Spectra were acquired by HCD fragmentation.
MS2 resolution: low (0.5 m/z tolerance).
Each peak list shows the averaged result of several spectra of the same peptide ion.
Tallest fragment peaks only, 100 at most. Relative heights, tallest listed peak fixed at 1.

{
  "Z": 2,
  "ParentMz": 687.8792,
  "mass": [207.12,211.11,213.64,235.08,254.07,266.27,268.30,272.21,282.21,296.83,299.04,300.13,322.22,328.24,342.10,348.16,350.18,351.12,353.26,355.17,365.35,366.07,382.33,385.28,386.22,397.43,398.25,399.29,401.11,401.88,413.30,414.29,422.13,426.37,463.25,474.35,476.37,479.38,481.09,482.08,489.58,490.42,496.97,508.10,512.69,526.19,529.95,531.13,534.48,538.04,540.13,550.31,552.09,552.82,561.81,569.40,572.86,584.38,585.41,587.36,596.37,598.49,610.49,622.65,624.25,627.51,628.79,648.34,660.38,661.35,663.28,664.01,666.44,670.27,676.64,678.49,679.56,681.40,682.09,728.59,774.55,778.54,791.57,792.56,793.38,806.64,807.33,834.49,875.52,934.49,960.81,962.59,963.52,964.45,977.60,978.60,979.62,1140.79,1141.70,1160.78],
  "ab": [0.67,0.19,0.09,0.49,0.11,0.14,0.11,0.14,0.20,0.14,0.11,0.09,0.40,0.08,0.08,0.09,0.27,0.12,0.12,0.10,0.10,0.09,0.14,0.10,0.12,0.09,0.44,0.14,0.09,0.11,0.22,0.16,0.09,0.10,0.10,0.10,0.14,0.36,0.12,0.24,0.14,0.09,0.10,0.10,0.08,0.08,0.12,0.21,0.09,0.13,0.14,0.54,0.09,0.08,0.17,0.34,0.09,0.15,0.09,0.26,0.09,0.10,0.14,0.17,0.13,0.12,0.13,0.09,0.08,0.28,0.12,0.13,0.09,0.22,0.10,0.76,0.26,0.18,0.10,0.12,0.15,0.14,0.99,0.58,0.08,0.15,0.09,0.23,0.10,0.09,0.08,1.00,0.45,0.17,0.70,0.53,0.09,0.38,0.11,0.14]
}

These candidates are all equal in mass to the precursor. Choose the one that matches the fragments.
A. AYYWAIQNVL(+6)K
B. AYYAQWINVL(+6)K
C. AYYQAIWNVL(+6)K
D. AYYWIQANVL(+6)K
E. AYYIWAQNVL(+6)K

Option: D; peptide: AYYWIQANVL(+6)K.

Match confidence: high, 99%
Interpreted peaks: a2 207.12 | b2 235.08 | y2 266.27 | y3 365.35 | b3 398.25 | b3 iso1 399.29 | y4 479.38 | y5 550.31 | b4 584.38 | y6 678.49 | y6 iso1 679.56 | y7-NH3 774.55 | y7 791.57 | y7 iso1 792.56 | y8 977.60 | y8 iso1 978.60 | y9 1140.79 | y9 iso1 1141.70